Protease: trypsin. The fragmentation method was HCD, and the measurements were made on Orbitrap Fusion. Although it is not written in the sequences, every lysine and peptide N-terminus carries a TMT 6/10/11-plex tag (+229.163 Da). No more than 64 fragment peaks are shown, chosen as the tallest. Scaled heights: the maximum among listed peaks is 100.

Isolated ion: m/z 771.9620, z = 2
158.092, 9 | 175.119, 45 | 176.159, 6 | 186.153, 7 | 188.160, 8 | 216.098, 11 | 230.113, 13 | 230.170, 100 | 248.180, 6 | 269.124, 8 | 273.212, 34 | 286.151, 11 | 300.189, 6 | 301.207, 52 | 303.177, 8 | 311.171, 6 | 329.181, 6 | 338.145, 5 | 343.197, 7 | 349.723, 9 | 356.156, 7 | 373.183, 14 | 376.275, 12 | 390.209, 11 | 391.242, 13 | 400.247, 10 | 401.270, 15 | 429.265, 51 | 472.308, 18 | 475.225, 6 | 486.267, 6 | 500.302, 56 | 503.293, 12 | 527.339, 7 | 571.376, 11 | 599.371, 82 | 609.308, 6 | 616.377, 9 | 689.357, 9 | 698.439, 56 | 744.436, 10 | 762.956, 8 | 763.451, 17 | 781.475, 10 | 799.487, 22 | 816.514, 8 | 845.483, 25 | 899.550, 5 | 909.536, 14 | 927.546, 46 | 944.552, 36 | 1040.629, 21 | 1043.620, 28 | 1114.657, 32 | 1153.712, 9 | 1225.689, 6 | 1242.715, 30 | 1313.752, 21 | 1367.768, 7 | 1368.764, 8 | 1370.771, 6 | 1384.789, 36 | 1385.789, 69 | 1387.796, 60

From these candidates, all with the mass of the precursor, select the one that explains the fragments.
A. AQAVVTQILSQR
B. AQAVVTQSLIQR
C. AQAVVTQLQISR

The answer is A, AQAVVTQILSQR. Matched b and y ion counts: 20 for A, 16 for B and 17 for C.

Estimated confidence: 0.99
Fragment assignments: {"whole tag": 230.170, "b4+": 599.371, "b5+": 698.439, "b3+": 500.302, "b1+": 301.207, "b2+": 429.265, "b7+": 927.546, "y1+": 175.119, "y8+": 944.552, "a1+": 273.212, "y10+": 1114.657, "y11+": 1242.715, "y9+": 1043.620, "y7+": 845.483, "b6+": 799.487, "b8+": 1040.629, "a3+": 472.308, "p-NH3++": 763.451, "a2+": 401.270, "b7-H2O+": 909.536, "y3-NH3+": 373.183, "int TQ": 230.113, "y4+": 503.293, "y2-NH3+": 286.151, "a4+": 571.376, "y3+": 390.209, "int SQ": 216.098, "b6-H2O+": 781.475, "y6+": 744.436, "b9+": 1153.712, "y1-NH3+": 158.092, "y5+": 616.377, "y2+": 303.177, "p-H2O++": 762.956, "int TQI": 343.197, "y4-NH3+": 486.267, "int VTQ": 329.181, "y11-NH3+": 1225.689, "int VVT": 300.189, "int VTQ-H2O": 311.171, "a7+": 899.550}